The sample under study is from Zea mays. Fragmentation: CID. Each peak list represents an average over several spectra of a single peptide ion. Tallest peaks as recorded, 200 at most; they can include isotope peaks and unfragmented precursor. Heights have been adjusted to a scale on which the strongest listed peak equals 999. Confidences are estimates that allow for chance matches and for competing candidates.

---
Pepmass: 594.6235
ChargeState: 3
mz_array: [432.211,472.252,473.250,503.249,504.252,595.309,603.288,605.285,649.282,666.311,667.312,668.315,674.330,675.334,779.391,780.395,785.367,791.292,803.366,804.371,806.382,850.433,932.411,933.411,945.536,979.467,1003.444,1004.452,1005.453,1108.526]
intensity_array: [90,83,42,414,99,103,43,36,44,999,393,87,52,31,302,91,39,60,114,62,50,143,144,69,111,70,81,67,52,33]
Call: IVMQMAEEAIYAQER
How sure: 0.99
Mods: none
Molecular formula: C76H124N20O25S2
Explained intensity: 90%
Backbone bonds with an ion: 9 of 14
Residues whose order the peaks leave open: I1-Q4, Q13-R15
Ions assigned:
432.211,y3
472.252,b4
473.250,b4 isotope
503.249,y4
504.252,y4 isotope
603.288,b5
649.282,y5-NH3
666.311,y5
667.312,y5 isotope
668.315,y5 2nd isotope
674.330,b6
675.334,b6 isotope
779.391,y6
780.395,y6 isotope
803.366,b7
804.371,b7 isotope
850.433,y7
932.411,b8
933.411,b8 isotope
979.467,y8
1003.444,b9
1004.452,b9 isotope
1005.453,b9 2nd isotope
1108.526,y9